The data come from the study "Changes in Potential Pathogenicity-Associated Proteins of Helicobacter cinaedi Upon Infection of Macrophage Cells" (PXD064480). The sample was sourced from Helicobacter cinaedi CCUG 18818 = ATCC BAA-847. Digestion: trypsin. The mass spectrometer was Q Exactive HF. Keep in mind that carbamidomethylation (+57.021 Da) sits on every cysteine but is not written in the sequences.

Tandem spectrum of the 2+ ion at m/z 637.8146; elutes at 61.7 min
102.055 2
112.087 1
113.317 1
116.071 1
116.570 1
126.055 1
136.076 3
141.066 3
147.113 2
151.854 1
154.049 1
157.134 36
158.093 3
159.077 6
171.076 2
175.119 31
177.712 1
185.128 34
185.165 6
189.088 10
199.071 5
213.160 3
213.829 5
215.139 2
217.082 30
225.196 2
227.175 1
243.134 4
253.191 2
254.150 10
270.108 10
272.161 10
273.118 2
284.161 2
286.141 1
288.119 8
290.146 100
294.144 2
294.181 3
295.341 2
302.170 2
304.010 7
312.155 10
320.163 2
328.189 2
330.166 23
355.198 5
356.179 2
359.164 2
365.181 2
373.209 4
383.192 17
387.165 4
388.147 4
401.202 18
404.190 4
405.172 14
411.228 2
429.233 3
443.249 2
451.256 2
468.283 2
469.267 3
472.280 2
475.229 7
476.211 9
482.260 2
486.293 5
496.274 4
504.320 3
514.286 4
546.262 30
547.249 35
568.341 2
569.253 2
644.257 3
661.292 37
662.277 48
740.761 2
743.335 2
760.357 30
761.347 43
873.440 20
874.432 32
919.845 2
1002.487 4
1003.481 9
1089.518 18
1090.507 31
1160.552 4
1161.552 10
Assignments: 175.119 (y1 +R) | 290.146 (y2 +D) | 405.172 (y3 +N[+0.9840]) | 476.211 (y4 +A) | 547.249 (y5 +A) | 662.277 (y6 +D) | 761.347 (y7 +V) | 874.432 (y8 +L) | 1003.481 (y9 +E) | 1090.507 (y10 +S) | 1161.552 (y11 +A) | 185.128 (b2 +LA) | 272.161 (b3 +S) | 401.202 (b4 +E) | 514.286 (b5 +L) | 158.093 (y1-NH3) | 273.118 (y2-NH3) | 387.165 (y3-H2O) | 388.147 (y3-NH3) | 644.257 (y6-H2O) | 743.335 (y7-H2O) | 254.150 (b3-H2O) | 383.192 (b4-H2O) | 496.274 (b5-H2O) | 157.134 (a2) | 373.209 (a4) | 486.293 (a5) | 141.066 (int(AS-H2O)) | 159.077 (int(AS)) | 185.165 (int(LV-CO)) | 189.088 (int(SE-CO)) | 199.071 (int(SE-H2O)) | 213.160 (int(LV)) | 215.139 (int(EL-CO)) | 217.082 (int(SE)) | 243.134 (int(EL)) | 270.108 (int(ASE-H2O)) | 286.141 (int(VDA)) | 288.119 (int(ASE)) | 312.155 (int(SEL-H2O)) | 328.189 (int(LVD)) | 330.166 (int(SEL)) | 429.233 (int(SELV)) | 102.055 (imm(E)) | 112.087 (imm(R-NH3))
Best hit: LASELVDAAN[+0.9840]DR, very strong
Modified residues: deamidation on N10
Monoisotopic mass: 1273.6150 Da
Precursor error: -0.3 ppm
Protein: Small ribosomal subunit protein uS7 (rpsG, A0AAI8MPA9)
Organism: Helicobacter cinaedi